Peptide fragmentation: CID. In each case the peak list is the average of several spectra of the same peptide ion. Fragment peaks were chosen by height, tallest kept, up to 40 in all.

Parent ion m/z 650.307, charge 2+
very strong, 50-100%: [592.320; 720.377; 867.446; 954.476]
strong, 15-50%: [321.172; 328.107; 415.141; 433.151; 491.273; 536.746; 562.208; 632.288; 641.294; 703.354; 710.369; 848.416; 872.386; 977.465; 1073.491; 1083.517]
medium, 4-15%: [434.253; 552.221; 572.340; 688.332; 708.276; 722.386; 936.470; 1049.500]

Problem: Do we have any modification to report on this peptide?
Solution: Nope.

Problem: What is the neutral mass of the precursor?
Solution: The value is 1298.599 Da, the product of (m/z − 1.00728) and 2.

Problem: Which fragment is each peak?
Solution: 954.476 [y9] | 867.446 [y8] | 592.320 [y6] | 720.377 [y7] | 1083.517 [y10] | 491.273 [y5] | 328.107 [b3-18] | 321.172 [y3] | 703.354 [y7-17] | 433.151 [b4] | 641.294 [precursor-18^2] | 415.141 [b4-18] | 562.208 [b5-18] | 936.470 [y9-18] | 434.253 [y4] | 708.276 [b6]

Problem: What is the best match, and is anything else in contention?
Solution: DTESFQTGLSSK - 0.99

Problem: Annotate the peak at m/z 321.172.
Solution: The ion y3 gives the peak at m/z 321.172; it corresponds to the last 3 residues (SSK), charge 1+.

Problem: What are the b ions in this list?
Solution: b4 and b6.

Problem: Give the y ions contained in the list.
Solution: y3, y4, y5, y6, y7, y8, y9 and y10.